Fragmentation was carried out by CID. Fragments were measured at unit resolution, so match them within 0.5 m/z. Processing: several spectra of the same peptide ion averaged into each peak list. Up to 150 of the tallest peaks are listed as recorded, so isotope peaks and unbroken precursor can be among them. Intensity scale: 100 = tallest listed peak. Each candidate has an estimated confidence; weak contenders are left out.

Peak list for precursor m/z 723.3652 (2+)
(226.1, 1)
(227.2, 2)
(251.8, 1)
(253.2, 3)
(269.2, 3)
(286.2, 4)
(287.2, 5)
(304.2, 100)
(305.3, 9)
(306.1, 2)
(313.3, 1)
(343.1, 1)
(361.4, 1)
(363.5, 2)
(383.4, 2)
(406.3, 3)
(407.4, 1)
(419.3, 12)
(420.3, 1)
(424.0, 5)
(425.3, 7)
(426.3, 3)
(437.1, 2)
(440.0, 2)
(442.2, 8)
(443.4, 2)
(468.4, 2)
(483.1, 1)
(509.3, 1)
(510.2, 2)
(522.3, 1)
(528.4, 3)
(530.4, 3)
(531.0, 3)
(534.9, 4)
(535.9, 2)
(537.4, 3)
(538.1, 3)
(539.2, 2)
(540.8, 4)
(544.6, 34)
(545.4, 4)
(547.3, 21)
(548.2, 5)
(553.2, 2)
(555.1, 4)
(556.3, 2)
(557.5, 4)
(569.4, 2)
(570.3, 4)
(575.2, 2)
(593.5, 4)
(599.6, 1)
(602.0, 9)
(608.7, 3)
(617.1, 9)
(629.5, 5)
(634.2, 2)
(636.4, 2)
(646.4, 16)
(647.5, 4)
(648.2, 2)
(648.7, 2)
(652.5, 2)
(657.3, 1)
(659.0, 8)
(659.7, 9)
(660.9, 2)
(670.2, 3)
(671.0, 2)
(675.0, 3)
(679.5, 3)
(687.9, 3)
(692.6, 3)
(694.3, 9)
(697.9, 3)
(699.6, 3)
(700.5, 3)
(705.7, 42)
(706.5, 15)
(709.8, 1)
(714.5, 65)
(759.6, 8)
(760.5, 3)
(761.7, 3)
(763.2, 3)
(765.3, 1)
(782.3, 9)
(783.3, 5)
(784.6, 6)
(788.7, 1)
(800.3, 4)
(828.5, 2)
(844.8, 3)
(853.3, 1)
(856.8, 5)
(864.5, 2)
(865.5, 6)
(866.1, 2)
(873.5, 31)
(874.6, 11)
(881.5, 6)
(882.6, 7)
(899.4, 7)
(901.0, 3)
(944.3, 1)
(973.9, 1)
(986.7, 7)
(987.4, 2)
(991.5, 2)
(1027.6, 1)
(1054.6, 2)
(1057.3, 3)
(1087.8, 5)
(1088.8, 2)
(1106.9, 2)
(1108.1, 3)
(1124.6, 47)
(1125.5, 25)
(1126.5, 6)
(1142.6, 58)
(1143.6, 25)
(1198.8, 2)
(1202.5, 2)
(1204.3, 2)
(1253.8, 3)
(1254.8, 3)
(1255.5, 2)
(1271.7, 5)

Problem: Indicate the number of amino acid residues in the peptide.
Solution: Its length is 12 residues.

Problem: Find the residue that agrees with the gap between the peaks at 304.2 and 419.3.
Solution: Peak-to-peak difference 115.1; matches aspartate (D), residue mass 115.0.

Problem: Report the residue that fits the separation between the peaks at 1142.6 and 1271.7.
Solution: The spacing comes out at 129.1. That corresponds to glutamate (E), residue mass 129.0.

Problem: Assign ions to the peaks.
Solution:
304.2,y2 +ER
419.3,y3 +D
547.3,y4 +K
646.4,y5 +V
759.6,y6 +L
873.5,y7 +N
544.6,y9++ +TI
602.0,y10++ +D
659.0,y11++ +N
899.4,b8
1142.6,b10 +KD
1271.7,b11 +E
286.2,y2-H2O
287.2,y2-NH3
442.2,b4-H2O
782.3,b7-H2O
881.5,b8-H2O
1124.6,b10-H2O
714.5,prec-H2O++
420.3,y3 isotope
443.4,b4-H2O isotope
548.2,y4 isotope
647.5,y5 isotope
760.5,y6 isotope
874.6,y7 isotope
1125.5,b10-H2O isotope
1143.6,b10 isotope

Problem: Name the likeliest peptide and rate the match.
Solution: ENDTINLVKDER, very high, 99%